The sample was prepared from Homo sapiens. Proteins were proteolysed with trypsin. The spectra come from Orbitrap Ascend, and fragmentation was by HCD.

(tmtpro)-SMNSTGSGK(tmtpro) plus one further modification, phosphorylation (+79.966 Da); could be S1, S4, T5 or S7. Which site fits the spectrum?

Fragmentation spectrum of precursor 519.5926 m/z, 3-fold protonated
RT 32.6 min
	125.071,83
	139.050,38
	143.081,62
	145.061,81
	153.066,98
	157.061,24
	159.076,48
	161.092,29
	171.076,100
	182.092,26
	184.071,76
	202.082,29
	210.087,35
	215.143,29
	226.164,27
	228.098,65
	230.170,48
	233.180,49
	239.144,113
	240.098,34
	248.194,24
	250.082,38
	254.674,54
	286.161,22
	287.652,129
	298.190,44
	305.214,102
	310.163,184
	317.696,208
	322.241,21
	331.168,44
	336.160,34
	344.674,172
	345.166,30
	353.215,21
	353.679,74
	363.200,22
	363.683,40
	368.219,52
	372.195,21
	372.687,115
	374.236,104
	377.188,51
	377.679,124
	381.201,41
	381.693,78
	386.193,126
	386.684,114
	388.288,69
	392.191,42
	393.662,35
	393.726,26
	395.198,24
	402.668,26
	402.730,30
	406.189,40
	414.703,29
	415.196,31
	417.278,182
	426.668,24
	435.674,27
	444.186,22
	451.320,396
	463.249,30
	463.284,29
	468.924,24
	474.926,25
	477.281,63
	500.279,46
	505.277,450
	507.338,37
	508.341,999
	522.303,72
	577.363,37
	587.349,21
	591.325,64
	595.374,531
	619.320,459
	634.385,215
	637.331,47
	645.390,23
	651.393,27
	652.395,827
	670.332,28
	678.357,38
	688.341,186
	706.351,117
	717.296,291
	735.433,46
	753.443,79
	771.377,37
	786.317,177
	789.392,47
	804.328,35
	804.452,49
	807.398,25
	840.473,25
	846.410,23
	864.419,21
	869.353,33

There is a fit between b3 at 717.296 and y6 at 840.473 and S1, and none between b3 at 717.296 and y6 at 840.473 and S4. Ion(s) b3 at 717.296, y5 at 753.443 and b4 at 804.328: match for S1, no match for T5. Judged by y3 at 595.374, y4 at 652.395 and b3 at 717.296, the fit is to S1 and not to S7. Site assignment: S1 ((tmtpro)-S(ph)MNSTGSGK(tmtpro)).

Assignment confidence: 0.99
Fragment annotation:
508.341,y2
652.395,y4
595.374,y3
619.320,b3-H3PO4
505.277,b2-H3PO4
451.320,y1
717.296,b3
634.385,y4-H2O
317.696,y4-H2O 2+
786.317,b4-H2O
706.351,b4-H3PO4
305.214,intact tag
145.061,int. GS
753.443,y5
184.071,int. NS-H2O
254.674,y2 2+
368.219,y5-H2O 2+
159.076,int. TG
735.433,y5-H2O
298.190,y3 2+
577.363,y3-H2O
804.328,b4
202.082,int. NS
226.164,y1 2+
840.473,y6
807.398,b5-H3PO4
864.419,b6-H3PO4